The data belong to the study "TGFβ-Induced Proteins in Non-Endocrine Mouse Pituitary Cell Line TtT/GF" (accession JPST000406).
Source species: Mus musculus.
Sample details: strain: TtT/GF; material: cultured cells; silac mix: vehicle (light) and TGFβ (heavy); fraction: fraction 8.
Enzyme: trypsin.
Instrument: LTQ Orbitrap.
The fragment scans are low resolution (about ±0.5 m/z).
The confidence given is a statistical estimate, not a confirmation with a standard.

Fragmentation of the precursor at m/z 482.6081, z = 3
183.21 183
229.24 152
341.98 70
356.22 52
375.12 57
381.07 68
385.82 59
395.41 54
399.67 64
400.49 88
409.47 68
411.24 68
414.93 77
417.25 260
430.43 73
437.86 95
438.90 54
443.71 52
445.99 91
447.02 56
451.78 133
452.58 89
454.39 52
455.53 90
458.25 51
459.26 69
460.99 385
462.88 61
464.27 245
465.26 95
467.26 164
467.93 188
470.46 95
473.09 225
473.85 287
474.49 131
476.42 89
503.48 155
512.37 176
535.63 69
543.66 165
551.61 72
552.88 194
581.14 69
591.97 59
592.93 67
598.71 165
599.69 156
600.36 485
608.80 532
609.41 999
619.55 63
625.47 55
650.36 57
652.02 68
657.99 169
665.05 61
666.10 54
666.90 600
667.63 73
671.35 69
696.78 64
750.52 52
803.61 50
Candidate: LDLVHTAALMLDK[+6.0201] (99%)
Mods: a heavy SILAC label on K13 | Molecular formula: C58[13C]6H110N16O19S | Calculated mass: 1444.8055 Da | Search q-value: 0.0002 | From protein: U5 small nuclear ribonucleoprotein 200 kDa helicase (Snrnp200, Q6P4T2) | Protein positions: 954-966 | Residues the ladder does not order: H5-A8, M10-K13
Fragment ions:
229.24	b2
411.24	b8^2+
467.93	b9^2+
503.48	y9^2+
512.37	y4
552.88	y10^2+
600.36	y11-H2O^2+
609.41	y11^2+
625.47	y5
657.99	y12-H2O^2+
666.90	y12^2+